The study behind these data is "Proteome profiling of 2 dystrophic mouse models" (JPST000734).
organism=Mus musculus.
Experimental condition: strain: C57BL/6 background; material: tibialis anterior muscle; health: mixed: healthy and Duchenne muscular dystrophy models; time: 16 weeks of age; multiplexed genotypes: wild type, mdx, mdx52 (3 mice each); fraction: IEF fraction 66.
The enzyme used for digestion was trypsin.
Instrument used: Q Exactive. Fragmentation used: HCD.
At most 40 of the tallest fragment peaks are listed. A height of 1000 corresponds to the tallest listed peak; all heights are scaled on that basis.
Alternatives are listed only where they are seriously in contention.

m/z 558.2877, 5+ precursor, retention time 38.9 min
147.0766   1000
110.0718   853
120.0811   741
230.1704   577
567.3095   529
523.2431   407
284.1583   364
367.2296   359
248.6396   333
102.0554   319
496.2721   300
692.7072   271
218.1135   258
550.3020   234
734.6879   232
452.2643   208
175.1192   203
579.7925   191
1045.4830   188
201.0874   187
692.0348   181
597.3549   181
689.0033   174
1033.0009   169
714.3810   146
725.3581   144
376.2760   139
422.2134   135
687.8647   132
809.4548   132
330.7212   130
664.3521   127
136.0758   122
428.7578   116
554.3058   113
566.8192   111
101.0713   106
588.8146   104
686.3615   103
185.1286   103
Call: [TMT6plex]-HEAFESDLAAHQDRVEHIAALAQ
ID confidence: almost certain
Theoretical neutral mass: 2786.3939 Da
Explained intensity: 72%
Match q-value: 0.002
Protein's organism: Mus musculus
Observed mass: 2786.402 Da
Termini: one end was not made by the enzyme
Residues the ladder does not order: S6-D7, L8-E16, I18-L21
Peaks accounted for: 147.0766 is y1, 218.1135 is y2, 367.2296 is b1, 496.2721 is b2, 248.6396 is b2 2+, 567.3095 is b3, 284.1583 is b3 2+, 714.3810 is b4, 422.2134 is b5 2+, 1045.4830 is b7, 523.2431 is b7 2+, 1033.0009 is b16 2+, 689.0033 is b16 3+, 734.6879 is b17 3+, 201.0874 is y2-NH3, 185.1286 is internal-LA, 101.0713 is imm. Q, 102.0554 is imm. E, 110.0718 is imm. H, 120.0811 is imm. F, 230.1704 is whole tag